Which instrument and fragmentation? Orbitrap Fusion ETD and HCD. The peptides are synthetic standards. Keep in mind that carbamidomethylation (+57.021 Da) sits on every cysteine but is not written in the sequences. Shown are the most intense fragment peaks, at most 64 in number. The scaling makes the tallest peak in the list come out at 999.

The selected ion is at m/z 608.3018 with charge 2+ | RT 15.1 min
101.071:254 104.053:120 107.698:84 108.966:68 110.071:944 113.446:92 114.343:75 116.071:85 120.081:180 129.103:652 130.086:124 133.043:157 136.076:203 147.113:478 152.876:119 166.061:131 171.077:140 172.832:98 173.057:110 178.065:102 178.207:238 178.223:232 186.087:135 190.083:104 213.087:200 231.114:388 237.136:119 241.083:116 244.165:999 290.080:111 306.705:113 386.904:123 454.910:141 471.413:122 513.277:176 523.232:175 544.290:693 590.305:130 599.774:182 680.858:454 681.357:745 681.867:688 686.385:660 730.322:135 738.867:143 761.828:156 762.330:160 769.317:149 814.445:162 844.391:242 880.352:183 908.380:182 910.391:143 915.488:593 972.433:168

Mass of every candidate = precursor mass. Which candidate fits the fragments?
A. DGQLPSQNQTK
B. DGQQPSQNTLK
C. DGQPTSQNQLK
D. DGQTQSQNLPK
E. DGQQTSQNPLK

Answer: D

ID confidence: almost certain, 99%
Ion assignments: 101.071 (imm Q), 129.103 (y1-H2O), 130.086 (y1-NH3), 147.113 (y1), 173.057 (b2), 244.165 (y2), 513.277 (y9-H2O^2), 599.774 (parent-NH3^2), 686.385 (y6), 814.445 (y7), 915.488 (y8), 972.433 (b9)